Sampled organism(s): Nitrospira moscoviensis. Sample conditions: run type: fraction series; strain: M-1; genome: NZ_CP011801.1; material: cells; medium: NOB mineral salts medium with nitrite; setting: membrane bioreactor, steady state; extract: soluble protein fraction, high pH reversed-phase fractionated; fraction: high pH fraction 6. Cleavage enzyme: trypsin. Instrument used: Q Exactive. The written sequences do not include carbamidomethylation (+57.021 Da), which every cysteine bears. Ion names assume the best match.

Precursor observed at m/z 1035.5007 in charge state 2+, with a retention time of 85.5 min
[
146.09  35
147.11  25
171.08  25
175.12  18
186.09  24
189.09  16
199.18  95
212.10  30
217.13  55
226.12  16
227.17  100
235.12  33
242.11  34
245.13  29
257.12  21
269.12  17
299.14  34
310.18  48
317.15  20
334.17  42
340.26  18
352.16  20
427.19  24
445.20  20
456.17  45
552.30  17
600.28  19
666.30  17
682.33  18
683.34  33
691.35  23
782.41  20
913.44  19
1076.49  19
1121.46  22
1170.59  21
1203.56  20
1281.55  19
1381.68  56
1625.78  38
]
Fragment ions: {"147.11": "y1 +K", "310.18": "y2 +Y", "552.30": "y4 +EI", "683.34": "y5 +M", "782.41": "y6 +V", "913.44": "y7 +M", "1170.59": "y10 +GTV", "1381.68": "y12 +PN", "691.35": "y12^2", "1625.78": "y14 +PF", "189.09": "b2 +TS", "317.15": "b4 +AG", "445.20": "b5 +Q", "682.33": "y12-H2O^2", "171.08": "b2-H2O", "242.11": "b3-H2O", "299.14": "b4-H2O", "427.19": "b5-H2O", "186.09": "internal GQ", "212.10": "internal PN", "217.13": "internal PF-CO", "226.12": "internal QP", "245.13": "internal PF", "257.12": "internal AGQ", "269.12": "internal PNG", "600.28": "internal PNGTVM"}
Possible peptides:
  TSAGQPFPNGTVMVMEIYK: 99%
Modified residues: none
Calculated monoisotopic mass: 2068.9962 Da
Precursor error: -4.5 ppm
Explained intensity: 58%
From protein: Hemoglobin-like protein HbN (Modular protein) (Modular protein) (NITMOv2_4131, A0A0K2GHS1)
Taxon: Nitrospira moscoviensis
Measured neutral mass: 2068.987 Da
Residues whose order the peaks leave open: T1-S2, A3-G4, P6-F7, P8-N9, G10-V12, E16-I17